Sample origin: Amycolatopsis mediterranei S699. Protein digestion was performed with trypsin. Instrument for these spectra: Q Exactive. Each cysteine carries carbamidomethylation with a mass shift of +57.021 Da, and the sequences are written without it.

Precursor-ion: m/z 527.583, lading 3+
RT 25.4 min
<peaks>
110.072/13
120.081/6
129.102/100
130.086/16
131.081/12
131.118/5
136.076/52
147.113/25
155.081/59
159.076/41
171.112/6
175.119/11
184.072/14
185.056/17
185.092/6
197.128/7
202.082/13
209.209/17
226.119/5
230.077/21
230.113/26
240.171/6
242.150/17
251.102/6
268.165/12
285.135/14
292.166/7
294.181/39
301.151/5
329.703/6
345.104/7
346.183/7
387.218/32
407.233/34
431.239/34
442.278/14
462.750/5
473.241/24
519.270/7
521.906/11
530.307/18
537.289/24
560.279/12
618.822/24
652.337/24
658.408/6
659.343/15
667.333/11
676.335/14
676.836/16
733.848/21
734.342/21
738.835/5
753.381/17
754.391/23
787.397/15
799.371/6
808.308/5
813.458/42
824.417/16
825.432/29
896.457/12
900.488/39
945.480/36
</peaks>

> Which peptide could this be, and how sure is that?
NDDYKGDDKVHFK [0.99]

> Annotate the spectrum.
imm H (110.07); imm F (120.08); y1-H2O (129.10); y1-NH3 (130.09); imm Y (136.08); y1 (147.11); a2 (202.08); b2 (230.08); y2 (294.18); internal KGD (301.15); y5^2 (329.70); b3 (345.10); y6^2 (387.22); y3 (431.24); y8^2 (473.24); p-NH3^3 (521.91); y4 (530.31); y9^2 (537.29); y10^2 (618.82); y5 (658.41); y11-H2O^2 (667.33); y11^2 (676.34); y11^2 M+1 (676.84); y12^2 (733.85); y12^2 M+1 (734.34); b7 (808.31); y8 (945.48)

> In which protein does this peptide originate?
Oligopeptide/dipeptide ABC transporter periplasmic protein (RAM_42085, A0A9R0UDA5), residues 224 to 236.

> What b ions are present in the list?
b2, b3 and b7.